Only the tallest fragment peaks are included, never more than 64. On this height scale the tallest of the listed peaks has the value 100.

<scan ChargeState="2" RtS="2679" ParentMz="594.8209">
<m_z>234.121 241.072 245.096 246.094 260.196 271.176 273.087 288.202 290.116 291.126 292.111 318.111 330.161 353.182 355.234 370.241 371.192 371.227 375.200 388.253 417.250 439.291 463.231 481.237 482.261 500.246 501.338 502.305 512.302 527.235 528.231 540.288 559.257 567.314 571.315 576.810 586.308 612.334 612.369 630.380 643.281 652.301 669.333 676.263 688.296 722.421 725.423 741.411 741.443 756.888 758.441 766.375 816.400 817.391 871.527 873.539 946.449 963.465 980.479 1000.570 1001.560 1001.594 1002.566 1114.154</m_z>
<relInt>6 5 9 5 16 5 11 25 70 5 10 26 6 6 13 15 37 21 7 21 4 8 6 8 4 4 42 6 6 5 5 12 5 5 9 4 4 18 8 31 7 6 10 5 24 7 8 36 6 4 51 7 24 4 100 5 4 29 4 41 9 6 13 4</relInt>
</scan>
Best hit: [Carbamidomethyl]-MELQEIQLK, 0.45 or [Carbamidomethyl]-MEIQEIQLK, 0.45
Leucine and isoleucine cannot be told apart here.
Neutral mass: 1187.627 Da
Ions assigned, assuming the first: 260.20 [y2], 290.12 [a2], 318.11 [b2], 353.18 [internal ELQ-H2O], 355.23 [internal IQL], 370.24 [y3-H2O], 371.19 [internal ELQ], 371.23 [y3-NH3], 388.25 [y3], 501.34 [y4], 559.26 [b4], 586.31 [parent-NH3^2], 612.37 [y5-H2O], 630.38 [y5], 688.30 [b5], 741.41 [y6-NH3], 758.44 [y6], 871.53 [y7], 1000.57 [y8]

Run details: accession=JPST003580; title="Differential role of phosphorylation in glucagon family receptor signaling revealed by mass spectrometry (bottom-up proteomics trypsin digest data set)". The sample was sourced from Homo sapiens. Experimental condition: strain: FreeStyle 293-F; material: cells; treatment: vehicle (DMSO); time: 10 min. Proteins were digested with trypsin.